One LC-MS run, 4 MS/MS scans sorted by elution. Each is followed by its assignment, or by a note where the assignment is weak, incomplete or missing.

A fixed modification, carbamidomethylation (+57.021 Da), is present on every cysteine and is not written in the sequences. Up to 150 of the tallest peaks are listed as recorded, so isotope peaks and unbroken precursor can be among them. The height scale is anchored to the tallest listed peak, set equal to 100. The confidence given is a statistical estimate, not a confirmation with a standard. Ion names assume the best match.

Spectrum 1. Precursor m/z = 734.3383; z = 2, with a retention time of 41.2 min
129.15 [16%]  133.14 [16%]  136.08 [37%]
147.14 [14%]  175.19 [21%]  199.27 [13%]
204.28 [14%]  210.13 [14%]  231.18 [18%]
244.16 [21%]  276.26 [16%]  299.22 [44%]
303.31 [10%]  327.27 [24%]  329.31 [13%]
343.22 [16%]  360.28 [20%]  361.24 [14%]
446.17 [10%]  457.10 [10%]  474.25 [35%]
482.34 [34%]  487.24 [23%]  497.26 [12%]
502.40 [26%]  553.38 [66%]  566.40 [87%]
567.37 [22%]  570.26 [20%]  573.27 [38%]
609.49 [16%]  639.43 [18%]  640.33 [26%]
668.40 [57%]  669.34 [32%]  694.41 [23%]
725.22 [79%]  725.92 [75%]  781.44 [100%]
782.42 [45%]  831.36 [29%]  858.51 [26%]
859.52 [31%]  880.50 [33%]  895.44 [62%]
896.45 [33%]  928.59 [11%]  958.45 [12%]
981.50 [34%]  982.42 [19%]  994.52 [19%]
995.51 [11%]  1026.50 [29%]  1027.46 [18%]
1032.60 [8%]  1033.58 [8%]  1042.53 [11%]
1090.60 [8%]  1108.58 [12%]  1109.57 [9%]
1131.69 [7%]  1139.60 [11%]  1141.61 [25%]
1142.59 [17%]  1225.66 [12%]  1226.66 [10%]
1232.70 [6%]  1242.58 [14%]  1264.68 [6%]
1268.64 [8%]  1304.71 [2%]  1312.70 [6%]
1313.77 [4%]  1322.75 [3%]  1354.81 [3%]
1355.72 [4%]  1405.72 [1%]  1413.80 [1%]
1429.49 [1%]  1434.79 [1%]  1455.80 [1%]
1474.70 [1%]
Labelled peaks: 175.19: y1 | 482.34: y4 | 553.38: y5 | 668.40: y6 | 781.44: y7 | 880.50: y8 | 981.50: y9 | 1141.61: y10 | 1304.71: y11 | 327.27: b2 | 487.24: b3 | 570.26: b4-H2O | 299.22: a2 | 725.22: p-H2O 2+ | 669.34: y6 13C | 782.42: y7 13C | 982.42: y9 13C | 1142.59: y10 13C
Hits:
1. YYCTVIDAP[Oxidation]GHR	0.70

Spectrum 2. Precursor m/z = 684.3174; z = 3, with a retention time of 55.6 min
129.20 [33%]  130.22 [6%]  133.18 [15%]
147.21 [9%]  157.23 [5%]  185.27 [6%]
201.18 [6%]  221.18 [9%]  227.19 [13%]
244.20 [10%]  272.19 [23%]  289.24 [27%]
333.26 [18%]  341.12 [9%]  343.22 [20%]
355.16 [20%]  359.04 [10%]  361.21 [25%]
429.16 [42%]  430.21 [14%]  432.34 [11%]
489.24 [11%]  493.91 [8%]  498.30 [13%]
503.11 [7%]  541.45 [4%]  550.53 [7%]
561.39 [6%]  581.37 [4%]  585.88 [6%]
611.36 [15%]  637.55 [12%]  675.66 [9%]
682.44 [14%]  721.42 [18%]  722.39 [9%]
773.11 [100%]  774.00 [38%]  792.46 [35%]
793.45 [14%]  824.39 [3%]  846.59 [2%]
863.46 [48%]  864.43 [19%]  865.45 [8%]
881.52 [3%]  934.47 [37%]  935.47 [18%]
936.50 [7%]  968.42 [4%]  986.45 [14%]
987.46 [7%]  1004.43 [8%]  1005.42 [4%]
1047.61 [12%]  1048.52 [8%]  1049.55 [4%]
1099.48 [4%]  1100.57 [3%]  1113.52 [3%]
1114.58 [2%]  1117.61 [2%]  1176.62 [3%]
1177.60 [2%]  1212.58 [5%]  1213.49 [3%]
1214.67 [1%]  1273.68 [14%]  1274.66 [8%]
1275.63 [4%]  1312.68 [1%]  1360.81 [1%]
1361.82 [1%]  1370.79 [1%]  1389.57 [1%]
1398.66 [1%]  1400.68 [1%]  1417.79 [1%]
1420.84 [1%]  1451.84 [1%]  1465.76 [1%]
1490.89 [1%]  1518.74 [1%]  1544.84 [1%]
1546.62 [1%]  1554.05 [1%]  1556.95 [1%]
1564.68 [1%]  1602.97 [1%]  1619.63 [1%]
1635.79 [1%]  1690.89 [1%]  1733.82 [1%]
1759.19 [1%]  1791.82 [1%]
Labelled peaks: 147.21: y1 | 333.26: y2 | 432.34: y3 | 561.39: y4 | 721.42: y5 | 792.46: y6 | 863.46: y7 | 934.47: y8 | 1047.61: y9 | 1176.62: y10 | 1273.68: y11 | 637.55: y11 2+ | 1360.81: y12 | 1690.89: y14 | 201.18: b2 | 361.21: b3 | 489.24: b4 | 1004.43: b8 | 503.11: b8 2+ | 1117.61: b9 | 129.20: y1-H2O | 773.11: y13-H2O 2+ | 343.22: b3-H2O | 986.45: b8-H2O | 493.91: b8-H2O 2+ | 1099.48: b9-H2O | 550.53: b9-H2O 2+ | 585.88: b10-H2O 2+ | 722.39: y5 13C | 793.45: y6 13C | 864.43: y7 13C | 935.47: y8 13C | 1005.42: b8 13C | 1048.52: y9 13C | 1177.60: y10 13C | 1274.66: y11 13C | 1361.82: y12 13C
Hits:
1. EACKW[Oxidation]SPELAAACEVWK	0.65

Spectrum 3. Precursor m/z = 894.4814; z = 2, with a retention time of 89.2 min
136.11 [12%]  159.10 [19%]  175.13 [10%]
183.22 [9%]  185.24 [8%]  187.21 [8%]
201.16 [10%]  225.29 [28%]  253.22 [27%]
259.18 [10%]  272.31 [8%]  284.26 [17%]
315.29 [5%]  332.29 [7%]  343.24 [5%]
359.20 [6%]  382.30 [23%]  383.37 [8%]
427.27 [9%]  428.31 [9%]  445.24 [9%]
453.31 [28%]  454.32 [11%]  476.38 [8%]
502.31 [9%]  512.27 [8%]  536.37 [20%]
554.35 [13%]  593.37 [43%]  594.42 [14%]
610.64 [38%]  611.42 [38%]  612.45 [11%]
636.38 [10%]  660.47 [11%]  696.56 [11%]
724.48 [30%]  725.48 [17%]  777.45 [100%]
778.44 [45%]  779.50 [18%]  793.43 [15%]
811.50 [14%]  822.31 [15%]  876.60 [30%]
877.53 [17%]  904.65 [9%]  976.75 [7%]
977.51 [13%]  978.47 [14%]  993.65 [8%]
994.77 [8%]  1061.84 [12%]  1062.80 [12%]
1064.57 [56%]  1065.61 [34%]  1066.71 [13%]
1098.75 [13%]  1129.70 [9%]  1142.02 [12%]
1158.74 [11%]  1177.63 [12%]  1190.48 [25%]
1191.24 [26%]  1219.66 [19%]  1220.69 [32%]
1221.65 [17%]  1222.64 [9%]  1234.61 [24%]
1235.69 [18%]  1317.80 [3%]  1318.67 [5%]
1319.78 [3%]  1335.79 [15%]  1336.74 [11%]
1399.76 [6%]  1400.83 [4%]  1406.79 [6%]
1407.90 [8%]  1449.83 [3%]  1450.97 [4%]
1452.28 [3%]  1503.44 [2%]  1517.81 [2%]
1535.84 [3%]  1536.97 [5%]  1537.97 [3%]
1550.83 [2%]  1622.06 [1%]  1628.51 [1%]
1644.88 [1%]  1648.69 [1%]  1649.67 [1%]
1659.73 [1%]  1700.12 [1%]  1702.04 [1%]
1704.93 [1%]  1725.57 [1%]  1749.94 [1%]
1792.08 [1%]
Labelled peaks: 332.29: y3 | 777.45: y8 | 876.60: y9 | 977.51: y10 | 1064.57: y11 | 1177.63: y12 | 1234.61: y13 | 1335.79: y14 | 1406.79: y15 | 1535.84: y16 | 253.22: b2 | 382.30: b3 | 453.31: b4 | 554.35: b5 | 724.48: b7 | 811.50: b8 | 315.29: y3-NH3 | 1317.80: y14-H2O | 1318.67: y14-NH3 | 1517.81: y16-H2O | 593.37: b6-H2O | 793.43: b8-H2O | 993.65: b10-H2O | 225.29: a2 | 696.56: a7 | 536.37: y5 or b5-H2O | 383.37: b3 13C | 454.32: b4 13C | 594.42: b6-H2O 13C | 725.48: b7 13C | 778.44: y8 13C | 877.53: y9 13C | 1065.61: y11 13C | 1235.69: y13 13C | 1319.78: y14-NH3 13C | 1336.74: y14 13C
Hits:
1. [Delta:H(2)C(2)]-LLEATGISTVPGSGFGQK	0.90
Backbone bonds with an ion: 10 of 17
Order not fixed by the main ion series: L1-L2, P11-F15, G16-K18

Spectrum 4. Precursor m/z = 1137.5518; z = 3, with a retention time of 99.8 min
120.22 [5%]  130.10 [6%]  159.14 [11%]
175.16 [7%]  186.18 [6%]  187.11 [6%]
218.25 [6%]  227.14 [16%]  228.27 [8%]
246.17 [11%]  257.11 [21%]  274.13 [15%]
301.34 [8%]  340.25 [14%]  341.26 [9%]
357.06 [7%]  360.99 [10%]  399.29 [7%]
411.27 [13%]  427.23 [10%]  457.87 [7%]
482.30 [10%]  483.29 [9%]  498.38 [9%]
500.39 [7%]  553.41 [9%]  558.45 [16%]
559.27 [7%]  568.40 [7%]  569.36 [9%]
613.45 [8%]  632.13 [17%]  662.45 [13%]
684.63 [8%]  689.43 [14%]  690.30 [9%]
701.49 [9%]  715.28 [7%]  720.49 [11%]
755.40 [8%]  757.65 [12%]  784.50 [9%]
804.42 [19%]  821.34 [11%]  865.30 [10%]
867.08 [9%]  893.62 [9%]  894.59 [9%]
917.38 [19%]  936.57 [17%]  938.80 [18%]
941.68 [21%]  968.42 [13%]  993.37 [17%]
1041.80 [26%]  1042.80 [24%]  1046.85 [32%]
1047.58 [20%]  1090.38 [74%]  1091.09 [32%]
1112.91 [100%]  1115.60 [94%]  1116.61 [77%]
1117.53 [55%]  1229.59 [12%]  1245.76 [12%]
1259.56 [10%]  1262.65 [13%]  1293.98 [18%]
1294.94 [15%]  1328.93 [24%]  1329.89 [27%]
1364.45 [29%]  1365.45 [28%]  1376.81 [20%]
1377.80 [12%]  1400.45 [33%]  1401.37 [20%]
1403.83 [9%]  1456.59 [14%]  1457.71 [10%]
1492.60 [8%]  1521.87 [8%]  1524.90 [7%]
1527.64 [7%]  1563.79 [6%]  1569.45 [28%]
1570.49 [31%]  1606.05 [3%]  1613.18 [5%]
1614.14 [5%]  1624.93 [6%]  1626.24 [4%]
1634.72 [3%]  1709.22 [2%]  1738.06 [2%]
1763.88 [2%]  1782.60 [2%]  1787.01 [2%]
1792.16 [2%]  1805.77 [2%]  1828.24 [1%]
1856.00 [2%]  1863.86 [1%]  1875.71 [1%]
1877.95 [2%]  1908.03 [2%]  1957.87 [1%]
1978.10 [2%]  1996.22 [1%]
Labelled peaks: none
Hits: no peptide assigned

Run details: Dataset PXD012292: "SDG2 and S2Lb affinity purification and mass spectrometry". In terms of species, the sample is from Arabidopsis thaliana. The protease used was trypsin. The data come from Orbitrap Fusion. Low-resolution MS/MS; allow 0.5 m/z on fragment masses.